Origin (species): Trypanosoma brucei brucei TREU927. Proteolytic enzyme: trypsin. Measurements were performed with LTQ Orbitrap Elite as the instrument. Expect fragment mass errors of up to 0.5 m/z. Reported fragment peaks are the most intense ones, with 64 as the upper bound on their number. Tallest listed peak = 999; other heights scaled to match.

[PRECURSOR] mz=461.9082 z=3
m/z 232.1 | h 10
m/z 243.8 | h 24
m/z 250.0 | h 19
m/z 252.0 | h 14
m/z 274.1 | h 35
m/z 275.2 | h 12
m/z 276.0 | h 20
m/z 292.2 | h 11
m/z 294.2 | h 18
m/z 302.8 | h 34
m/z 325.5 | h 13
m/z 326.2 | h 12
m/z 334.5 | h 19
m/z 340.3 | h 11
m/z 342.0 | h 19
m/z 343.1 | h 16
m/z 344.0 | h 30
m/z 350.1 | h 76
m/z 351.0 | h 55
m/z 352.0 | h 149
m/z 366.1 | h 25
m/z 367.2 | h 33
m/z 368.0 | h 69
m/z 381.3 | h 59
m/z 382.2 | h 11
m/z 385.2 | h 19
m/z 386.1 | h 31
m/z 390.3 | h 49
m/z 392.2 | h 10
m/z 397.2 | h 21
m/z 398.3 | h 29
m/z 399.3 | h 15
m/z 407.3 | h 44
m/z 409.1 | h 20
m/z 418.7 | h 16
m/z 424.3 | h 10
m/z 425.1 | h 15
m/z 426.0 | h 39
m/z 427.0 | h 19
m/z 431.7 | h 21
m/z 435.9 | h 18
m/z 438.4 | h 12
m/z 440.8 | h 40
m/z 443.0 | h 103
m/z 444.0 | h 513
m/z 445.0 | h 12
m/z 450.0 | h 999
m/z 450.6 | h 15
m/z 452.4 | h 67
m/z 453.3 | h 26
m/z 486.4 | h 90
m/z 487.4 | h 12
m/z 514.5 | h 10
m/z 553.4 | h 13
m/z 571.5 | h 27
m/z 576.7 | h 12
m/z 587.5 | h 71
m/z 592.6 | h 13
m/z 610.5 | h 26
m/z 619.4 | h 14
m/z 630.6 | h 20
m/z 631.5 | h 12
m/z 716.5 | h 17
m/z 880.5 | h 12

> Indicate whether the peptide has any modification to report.
No, none to report.

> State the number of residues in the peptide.
Residue count: 12.

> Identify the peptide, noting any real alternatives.
ERLDGPETPLEK, very strong

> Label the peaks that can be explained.
243.8	y4^2+
381.3	b3-H2O
382.2	b3-H2O iso1
407.3	y7^2+
450.0	b8^2+
486.4	y4
487.4	y4 iso1
571.5	b5
587.5	y5

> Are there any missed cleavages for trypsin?
1 in total, after R2.

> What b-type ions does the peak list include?
b5 and b8.

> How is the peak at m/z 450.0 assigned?
m/z 450.0 is assigned as b8^2+, that is, the first 8 residues (ERLDGPET), charge 2+.

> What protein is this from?
Uncharacterized protein (Tb09.160.3800, Q38F25), residues 81 to 92.